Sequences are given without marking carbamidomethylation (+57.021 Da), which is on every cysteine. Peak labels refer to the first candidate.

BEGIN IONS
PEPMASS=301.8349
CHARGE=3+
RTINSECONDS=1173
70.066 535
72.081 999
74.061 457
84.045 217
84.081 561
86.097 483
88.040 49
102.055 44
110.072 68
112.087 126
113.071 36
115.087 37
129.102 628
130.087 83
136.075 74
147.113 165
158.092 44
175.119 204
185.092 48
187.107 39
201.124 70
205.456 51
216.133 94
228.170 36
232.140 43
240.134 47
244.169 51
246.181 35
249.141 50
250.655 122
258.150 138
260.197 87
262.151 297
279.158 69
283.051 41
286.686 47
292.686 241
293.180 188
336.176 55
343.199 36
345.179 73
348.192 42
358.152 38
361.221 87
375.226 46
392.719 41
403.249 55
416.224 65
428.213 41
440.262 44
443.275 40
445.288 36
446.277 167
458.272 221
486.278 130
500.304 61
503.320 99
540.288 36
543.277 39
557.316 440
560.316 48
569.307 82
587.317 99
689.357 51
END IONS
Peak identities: 72.081: V immonium; 84.081: K-17 immonium; 70.066: P immonium; 74.061: a(1); 262.151: y(2); 458.272: y(4); 84.045: E-18 immonium; 175.119: y(1); 112.087: R-17 immonium; 587.317: y(5); 361.221: y(3); 569.307: y(5)-18; 345.179: internal SKE; 158.092: y(1)-17; 440.262: y(4)-18; 102.055: E immonium; 428.213: b(4)-18; 392.719: y(7)-18^2; 543.277: b(5)
Sequences that fit: {"TSKEPVSR": "99%"}
PTMs: none
Chemical formula: C37H66N12O14
Monoisotopic mass: 902.4821 Da
Error: +0.8 ppm
Bonds covered: 5 of 7
From protein: AP-2 complex subunit alpha-1 (AP2A1, O95782)
Residues: 960-967
Neutral mass: 902.483 Da
Order taken from the database: T1-K3

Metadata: The origin of the sample is Homo sapiens. The protease used was trypsin. Fragment spectra were generated by HCD and measured on Q Exactive HF.